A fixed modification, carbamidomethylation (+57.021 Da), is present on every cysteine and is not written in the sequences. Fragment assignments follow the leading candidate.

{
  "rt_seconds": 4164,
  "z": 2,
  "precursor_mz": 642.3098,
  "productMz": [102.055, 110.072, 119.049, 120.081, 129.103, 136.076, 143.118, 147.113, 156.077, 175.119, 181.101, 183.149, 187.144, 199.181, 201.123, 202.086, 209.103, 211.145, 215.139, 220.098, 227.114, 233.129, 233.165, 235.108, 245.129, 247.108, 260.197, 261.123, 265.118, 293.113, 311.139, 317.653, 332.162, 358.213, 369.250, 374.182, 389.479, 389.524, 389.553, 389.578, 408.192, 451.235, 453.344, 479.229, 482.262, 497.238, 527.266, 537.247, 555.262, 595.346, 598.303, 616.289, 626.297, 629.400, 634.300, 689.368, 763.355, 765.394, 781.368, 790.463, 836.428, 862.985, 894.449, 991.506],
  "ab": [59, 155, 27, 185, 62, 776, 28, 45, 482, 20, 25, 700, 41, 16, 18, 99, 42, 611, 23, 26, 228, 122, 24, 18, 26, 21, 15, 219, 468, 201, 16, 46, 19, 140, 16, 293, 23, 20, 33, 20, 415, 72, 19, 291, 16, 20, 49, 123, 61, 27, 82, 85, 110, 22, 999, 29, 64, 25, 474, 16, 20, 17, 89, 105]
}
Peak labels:
y1 +H	156.077
y2 +A	227.114
y3 +F	374.182
y4 +Y	537.247
y5 +P	634.300
y5(2+)	317.653
y6 +F	781.368
y7 +L	894.449
y8 +P	991.506
b2 +YE	293.113
y2-18	209.103
a2	265.118
int. PL-28	183.149
int. PL	211.145
int. PY-28	233.129
int. FP	245.129
int. PY	261.123
int. YF	311.139
int. PLF	358.213
int. FPY	408.192
int. PYFA	479.229
int. FPYF	555.262
int. PLFPYF	765.394
immonium E	102.055
immonium H	110.072
immonium F	120.081
immonium Y	136.076
Candidates: {"YEPLFPYFAH": "very strong"}
Mods: none
Theoretical neutral mass: 1282.6023 Da
Precursor error: +2.2 ppm
Matched intensity: 85%
Backbone bonds with an ion: 8 of 9
Cleavage: one end was not made by the enzyme

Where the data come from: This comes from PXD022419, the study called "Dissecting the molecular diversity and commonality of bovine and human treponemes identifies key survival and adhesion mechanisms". Sample details: organism: Treponema phagedenis; material: cell pellet. Proteolytic enzyme: trypsin. The data come from Q Exactive.